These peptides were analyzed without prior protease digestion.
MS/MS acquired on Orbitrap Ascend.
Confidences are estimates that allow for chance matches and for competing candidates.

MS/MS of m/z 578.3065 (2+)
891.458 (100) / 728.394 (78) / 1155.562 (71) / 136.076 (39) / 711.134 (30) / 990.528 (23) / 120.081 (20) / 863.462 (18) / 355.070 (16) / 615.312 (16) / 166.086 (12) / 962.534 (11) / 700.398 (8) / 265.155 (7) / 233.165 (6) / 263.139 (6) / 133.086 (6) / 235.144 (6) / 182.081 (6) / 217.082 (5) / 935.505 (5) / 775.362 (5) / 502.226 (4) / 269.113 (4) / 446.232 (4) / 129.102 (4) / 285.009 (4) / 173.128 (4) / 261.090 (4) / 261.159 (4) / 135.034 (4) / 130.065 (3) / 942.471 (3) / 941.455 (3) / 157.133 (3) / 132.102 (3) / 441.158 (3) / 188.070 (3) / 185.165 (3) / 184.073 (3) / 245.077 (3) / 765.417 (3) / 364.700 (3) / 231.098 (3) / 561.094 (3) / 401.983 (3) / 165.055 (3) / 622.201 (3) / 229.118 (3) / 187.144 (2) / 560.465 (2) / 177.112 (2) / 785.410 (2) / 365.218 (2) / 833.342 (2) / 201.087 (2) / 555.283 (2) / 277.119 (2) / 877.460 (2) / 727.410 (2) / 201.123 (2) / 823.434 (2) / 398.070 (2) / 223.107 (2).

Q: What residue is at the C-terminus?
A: It is phenylalanine (F).

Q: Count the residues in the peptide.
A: Length: 9 residues.

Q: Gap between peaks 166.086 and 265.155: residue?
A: Measured gap 99.069 versus residue mass 99.068: a match to valine (V).

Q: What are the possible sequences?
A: {"RESELIYVF": "high"}

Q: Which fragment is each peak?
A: 120.081 immonium F | 136.076 immonium Y | 166.086 y1 | 217.082 int. ES | 235.144 int. YV-28 | 263.139 int. YV | 265.155 y2 | 364.700 b6^2 | 446.232 b7^2 | 502.226 b4 | 615.312 b5 | 700.398 a6 | 728.394 b6 | 765.417 y6-18 | 863.462 a7 | 891.458 b7 | 962.534 a8 | 990.528 b8